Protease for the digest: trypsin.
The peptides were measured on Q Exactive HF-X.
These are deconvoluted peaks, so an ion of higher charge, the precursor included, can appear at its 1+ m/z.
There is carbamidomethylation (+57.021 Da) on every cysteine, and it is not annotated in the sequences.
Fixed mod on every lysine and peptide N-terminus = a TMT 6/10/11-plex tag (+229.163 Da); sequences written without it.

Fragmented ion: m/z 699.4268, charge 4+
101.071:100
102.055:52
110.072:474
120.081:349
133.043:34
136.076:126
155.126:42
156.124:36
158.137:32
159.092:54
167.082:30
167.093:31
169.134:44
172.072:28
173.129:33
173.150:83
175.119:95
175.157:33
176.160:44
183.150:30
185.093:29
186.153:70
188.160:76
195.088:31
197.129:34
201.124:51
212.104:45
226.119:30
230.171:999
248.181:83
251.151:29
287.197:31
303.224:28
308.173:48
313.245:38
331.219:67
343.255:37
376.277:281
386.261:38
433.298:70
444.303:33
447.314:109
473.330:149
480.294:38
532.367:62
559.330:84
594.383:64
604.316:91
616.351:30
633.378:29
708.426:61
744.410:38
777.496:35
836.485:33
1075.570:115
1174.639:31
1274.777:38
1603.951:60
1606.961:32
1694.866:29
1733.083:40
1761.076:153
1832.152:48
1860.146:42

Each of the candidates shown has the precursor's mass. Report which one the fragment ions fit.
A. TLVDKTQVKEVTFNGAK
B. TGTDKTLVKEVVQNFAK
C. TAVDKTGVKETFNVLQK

TGTDKTLVKEVVQNFAK, listed as B. Match counts for b and y ions: 4 for A, 11 for B and 3 for C.

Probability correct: 99%
Interpreted peaks:
cleaved tag 230.17
immonium F 120.08
y1 376.28
b10 1761.08
y2 447.31
immonium Q 101.07
b4 604.32
b1 331.22
y3 594.38
y4 708.43
immonium E 102.06
a11 1832.15
b11 1860.15
y11 1733.08
b8 1274.78
y5 836.49
a1 303.22